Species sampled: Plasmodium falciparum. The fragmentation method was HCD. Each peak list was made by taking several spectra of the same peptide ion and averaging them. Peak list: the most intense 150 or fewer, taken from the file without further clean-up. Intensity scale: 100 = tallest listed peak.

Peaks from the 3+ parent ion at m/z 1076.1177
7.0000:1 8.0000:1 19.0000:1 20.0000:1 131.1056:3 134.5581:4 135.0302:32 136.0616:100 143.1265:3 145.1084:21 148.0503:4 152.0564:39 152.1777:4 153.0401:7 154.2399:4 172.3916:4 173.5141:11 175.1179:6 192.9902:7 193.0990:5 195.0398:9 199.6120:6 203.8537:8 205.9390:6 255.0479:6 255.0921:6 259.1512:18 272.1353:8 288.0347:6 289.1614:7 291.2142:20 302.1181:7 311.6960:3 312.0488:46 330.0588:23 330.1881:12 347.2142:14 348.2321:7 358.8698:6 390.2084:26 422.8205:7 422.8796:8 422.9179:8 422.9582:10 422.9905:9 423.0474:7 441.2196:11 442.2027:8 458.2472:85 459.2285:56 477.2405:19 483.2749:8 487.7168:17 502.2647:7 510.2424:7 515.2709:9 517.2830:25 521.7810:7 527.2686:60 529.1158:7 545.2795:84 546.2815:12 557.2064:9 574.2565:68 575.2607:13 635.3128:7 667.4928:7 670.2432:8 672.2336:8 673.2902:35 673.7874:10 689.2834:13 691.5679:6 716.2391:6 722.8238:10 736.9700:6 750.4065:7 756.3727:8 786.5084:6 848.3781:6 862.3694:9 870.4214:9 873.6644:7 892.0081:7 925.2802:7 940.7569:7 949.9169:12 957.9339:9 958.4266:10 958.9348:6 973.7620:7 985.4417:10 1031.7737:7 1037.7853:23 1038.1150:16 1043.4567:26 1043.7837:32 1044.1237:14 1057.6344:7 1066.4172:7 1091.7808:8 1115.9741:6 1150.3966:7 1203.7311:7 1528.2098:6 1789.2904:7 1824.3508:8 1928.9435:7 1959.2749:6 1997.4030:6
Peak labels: 175.12: y1; 289.16: y2; 390.21: y3; 557.21: y4; 672.23: y5; 259.15: b1; 330.19: b2; 458.25: b3; 545.28: b4; 756.37: b6; 870.42: b7; 985.44: b8; 272.14: y2-NH3; 459.23: y4-H3PO4; 574.26: y5-H3PO4; 689.28: y6-H3PO4; 487.72: y8-H3PO4^2; 673.29: y12-H3PO4^2; 722.82: y13-H3PO4^2; 957.93: y17-H3PO4^2; 441.22: b3-NH3; 527.27: b4-H2O; 517.28: a4; 1043.46: parent-H3PO4^3; 670.24: PNNDND internal; 145.11: intact tag; 546.28: b4 M+1; 575.26: y5-H3PO4 M+1; 673.79: y12-H3PO4^2 M+1; 958.43: y17-H3PO4^2 M+1; 958.93: y17-H3PO4^2 M+2; 1043.78: parent-H3PO4^3 M+1; 1044.12: parent-H3PO4^3 M+2
Proposed peptides:
  [iTRAQ4plex]-NAQSPNNDNDQNEVVGANEREDDS[Phospho]TNR | fairly high, 95%
Mods: an iTRAQ 4-plex tag on the N-terminus and phosphorylation on S24
Chemical formula: C118[13C]3H193N43[15N]O58P
Explained intensity: 50%
Backbone bonds with an ion: 12 of 26
Stretches of unproven order: P5-N6, N9-D22